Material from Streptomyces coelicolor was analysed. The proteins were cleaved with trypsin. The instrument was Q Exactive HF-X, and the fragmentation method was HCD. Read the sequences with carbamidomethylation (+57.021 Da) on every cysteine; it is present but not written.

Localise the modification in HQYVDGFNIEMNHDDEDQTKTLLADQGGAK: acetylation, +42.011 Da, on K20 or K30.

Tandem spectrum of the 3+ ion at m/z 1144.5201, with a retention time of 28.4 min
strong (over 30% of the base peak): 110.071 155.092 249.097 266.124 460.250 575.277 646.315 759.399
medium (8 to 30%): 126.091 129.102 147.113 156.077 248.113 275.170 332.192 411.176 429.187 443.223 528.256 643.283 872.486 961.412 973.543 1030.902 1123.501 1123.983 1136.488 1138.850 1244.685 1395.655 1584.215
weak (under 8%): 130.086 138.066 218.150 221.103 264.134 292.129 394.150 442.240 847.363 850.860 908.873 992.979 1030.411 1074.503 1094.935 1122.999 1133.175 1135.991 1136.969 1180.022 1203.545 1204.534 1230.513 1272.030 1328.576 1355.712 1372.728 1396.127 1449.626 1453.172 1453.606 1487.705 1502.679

y5+ at 460.250, y6+ at 575.277 and y7+ at 646.315 can be matched with the modification on K20, but not with it on K30. The answer is K20, corresponding to HQYVDGFNIEMNHDDEDQTK[+42.0106]TLLADQGGAK.

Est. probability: 0.99
Marked peaks: 110.071 (imm(H)); 126.091 (imm(K(ac)-NH3)); 129.102 (y1-H2O+); 130.086 (y1-NH3+); 147.113 (y1+); 218.150 (y2+); 248.113 (b2-H2O+); 249.097 (b2-NH3+); 264.134 (internal QY-CO); 266.124 (b2+); 275.170 (y3+); 292.129 (internal QY); 332.192 (y4+); 411.176 (b3-H2O+); 429.187 (b3+); 443.223 (y5-NH3+); 460.250 (y5+); 528.256 (b4+); 575.277 (y6+); 643.283 (b5+); 646.315 (y7+); 759.399 (y8+); 850.860 (b14++); 872.486 (y9+); 961.412 (b8+); 1030.411 (b17++); 1074.503 (b9+); 1138.850 (precursor-NH3+++); 1203.545 (b10+); 1244.685 (y12+); 1272.030 (b21-NH3++); 1328.576 (b22-NH3++); 1355.712 (y13-NH3+)